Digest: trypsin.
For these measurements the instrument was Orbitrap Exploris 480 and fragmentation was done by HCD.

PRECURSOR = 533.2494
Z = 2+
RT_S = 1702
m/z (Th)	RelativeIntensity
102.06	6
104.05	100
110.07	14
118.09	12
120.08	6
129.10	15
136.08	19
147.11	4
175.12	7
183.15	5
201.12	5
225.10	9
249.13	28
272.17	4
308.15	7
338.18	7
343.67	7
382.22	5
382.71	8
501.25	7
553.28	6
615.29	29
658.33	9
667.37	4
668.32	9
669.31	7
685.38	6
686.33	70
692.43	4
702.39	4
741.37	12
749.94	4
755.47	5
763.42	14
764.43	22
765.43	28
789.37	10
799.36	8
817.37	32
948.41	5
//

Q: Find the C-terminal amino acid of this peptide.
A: Valine (V).

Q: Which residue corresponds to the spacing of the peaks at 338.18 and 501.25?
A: The two peaks differ by 163.07; this matches tyrosine (Y), residue mass 163.06.

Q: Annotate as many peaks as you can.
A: 118.09 y1, 249.13 y2, 225.10 b2, 338.18 b3, 501.25 b4, 615.29 b5, 308.15 b5 2+, 686.33 b6, 343.67 b6 2+, 817.37 b7, 948.41 b8, 668.32 b6-H2O, 669.31 b6-NH3, 799.36 b7-H2O, 789.37 a7, 201.12 internal SL, 104.05 immonium M, 110.07 immonium H, 136.08 immonium Y

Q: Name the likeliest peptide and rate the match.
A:
#1 HSLYNAMMV (confidence 0.99)

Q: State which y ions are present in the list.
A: y1 and y2.

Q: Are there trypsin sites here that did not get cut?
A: Missed sites: 0.

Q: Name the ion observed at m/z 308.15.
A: It is b5 2+ at m/z 308.15: the first 5 residues (HSLYN), charge 2+.

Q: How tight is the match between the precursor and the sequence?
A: The deviation from the calculated m/z of 533.2464 is +5.6 ppm.